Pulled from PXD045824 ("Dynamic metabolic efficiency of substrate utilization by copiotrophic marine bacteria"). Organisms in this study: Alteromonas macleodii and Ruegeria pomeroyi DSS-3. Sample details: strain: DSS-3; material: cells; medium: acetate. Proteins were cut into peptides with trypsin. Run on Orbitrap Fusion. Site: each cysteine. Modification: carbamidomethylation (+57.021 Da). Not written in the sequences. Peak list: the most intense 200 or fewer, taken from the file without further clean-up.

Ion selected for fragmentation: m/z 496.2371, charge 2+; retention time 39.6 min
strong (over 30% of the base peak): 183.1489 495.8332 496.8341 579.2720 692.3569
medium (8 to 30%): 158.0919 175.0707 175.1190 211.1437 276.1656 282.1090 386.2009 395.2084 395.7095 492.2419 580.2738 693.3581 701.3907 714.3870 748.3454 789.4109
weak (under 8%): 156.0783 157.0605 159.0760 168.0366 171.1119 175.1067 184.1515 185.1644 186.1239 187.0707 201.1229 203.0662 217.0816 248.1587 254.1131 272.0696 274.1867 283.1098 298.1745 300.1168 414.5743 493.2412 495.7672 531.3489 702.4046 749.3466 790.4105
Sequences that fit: {"DSPISSETR": "firm, 99%"}
Modified residues: none | Formula: C39H66N12O18 | Calculated monoisotopic mass: 990.4618 Da | Precursor mass error: -2.2 ppm | Intensity explained: 67% | Bonds covered: 6 of 8 | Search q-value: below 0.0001 | From protein: Transcriptional regulator, LacI family (SPOA0242, Q5LKY7) | Residues: 34-42 | Species: Ruegeria pomeroyi | Stretches of unproven order: D1-S2, S6-E7
Fragment ions: y1-NH3 158.0919 | a2 175.0707 | y1 175.1190 | internal-PI-CO 183.1489 | internal-PI-CO 13C 184.1515 | internal-IS 201.1229 | b2 203.0662 | internal-PI 211.1437 | internal-SE 217.0816 | y2 276.1656 | b3-H2O 282.1090 | b3-H2O 13C 283.1098 | internal-SPI 298.1745 | b3 300.1168 | y7-H2O++ 386.2009 | y7++ 395.2084 | y7++ 13C 395.7095 | y4 492.2419 | y4 13C 493.2412 | y5 579.2720 | y5 13C 580.2738 | y6 692.3569 | y6 13C 693.3581 | y7 789.4109 | y7 13C 790.4105